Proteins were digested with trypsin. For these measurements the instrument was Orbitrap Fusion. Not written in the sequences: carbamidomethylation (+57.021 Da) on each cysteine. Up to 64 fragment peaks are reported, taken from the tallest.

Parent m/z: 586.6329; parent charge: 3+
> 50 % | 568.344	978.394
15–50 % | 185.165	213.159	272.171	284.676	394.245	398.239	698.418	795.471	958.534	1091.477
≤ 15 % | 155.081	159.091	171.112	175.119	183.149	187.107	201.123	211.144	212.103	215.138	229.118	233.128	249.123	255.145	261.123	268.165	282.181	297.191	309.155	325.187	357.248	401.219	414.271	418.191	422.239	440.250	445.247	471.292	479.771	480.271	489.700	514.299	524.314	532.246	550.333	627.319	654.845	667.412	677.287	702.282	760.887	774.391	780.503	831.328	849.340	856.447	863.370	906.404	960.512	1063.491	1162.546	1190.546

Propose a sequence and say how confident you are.
#1 FEREDWDIVPGGPLK (prob. 99%)

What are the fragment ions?
568.344 is y6 | 978.394 is b7 | 1091.477 is b8 | 284.676 is y6++ | 471.292 is y5 | 677.287 is b5 | 667.412 is y7 | 183.149 is PL-CO internal | 422.239 is PGGPL internal | 212.103 is PGG internal | 489.700 is b7++ | 414.271 is y4 | 211.144 is PL internal | 159.091 is W immonium | 357.248 is y3 | 309.155 is PGGP internal | 201.123 is DI-CO internal | 155.081 is PG internal | 1190.546 is b9 | 863.370 is b6 | 1162.546 is a9 | 249.123 is a2 | 268.165 is GPL internal | 229.118 is DI internal | 325.187 is GGPL internal | 780.503 is y8
Further peaks fit a co-eluting peptide: LVYPLALEPR, charge 2, m/z 585.85; its peaks: 175.119 is y1 | 213.159 is b2 | 272.171 is y2 | 514.299 is y4 | 698.418 is y6 | 795.471 is y7 | 958.534 is y8